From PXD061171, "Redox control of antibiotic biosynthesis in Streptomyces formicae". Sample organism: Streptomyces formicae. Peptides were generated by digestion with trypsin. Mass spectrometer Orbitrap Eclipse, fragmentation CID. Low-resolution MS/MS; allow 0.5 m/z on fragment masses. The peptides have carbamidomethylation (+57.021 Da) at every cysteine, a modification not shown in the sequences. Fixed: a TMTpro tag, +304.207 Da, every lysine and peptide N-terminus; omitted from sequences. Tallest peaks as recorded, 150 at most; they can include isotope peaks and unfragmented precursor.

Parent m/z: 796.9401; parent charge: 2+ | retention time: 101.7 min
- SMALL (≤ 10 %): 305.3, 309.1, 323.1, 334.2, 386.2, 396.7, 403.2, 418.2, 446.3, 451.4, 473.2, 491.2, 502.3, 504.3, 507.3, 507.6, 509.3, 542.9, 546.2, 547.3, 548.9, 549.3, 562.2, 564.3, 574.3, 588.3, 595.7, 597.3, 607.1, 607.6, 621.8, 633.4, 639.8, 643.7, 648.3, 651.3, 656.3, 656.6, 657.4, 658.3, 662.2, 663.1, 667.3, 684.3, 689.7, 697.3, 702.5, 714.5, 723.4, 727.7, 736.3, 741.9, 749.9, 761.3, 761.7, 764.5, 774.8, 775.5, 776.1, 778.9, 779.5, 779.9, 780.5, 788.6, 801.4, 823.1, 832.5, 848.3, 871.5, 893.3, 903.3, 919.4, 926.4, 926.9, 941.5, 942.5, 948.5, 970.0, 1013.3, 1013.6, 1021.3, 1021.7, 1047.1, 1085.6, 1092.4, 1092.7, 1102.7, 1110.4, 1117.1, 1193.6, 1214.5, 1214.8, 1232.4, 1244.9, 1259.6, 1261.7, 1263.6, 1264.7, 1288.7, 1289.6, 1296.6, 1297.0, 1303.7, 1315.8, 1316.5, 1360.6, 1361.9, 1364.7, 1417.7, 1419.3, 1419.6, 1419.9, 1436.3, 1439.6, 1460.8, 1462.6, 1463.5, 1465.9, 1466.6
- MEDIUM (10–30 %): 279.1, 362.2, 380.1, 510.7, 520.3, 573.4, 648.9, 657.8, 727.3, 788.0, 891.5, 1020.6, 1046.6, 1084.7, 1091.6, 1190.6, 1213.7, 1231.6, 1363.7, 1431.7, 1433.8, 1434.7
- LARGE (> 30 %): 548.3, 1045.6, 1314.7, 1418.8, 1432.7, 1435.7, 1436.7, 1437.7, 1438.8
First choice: GWPFVEAVLDR (0.99)
Molecular formula: C69[13C]7H114N16[15N]2O19
Precursor error: -1.7 ppm
Cleavages seen: 10 of 10
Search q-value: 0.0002
Protein's organism: Streptomyces formicae
Precursor neutral mass: 1591.866 Da
Order taken from the database: none
Assigned peaks: 1045.6 y9 | 1418.8 b10 | 548.3 b2 | 1020.6 b6 | 573.4 y5 | 1213.7 y10-H2O | 788.0 precursor-H2O^2 | 520.3 a2 | 1190.6 b8 | 1231.6 y10 | 362.2 b1 | 1046.6 y9 M+1 | 1091.6 b7 | 891.5 b5 | 702.5 y6 | 1303.7 b9 | 764.5 a4 | 948.5 y8 | 386.2 y3-NH3 | 574.3 y5 M+1 | 801.4 y7 | 403.2 y3 | 1232.4 y10 M+1 | 1214.5 y10-H2O M+1 | 1092.4 b7 M+1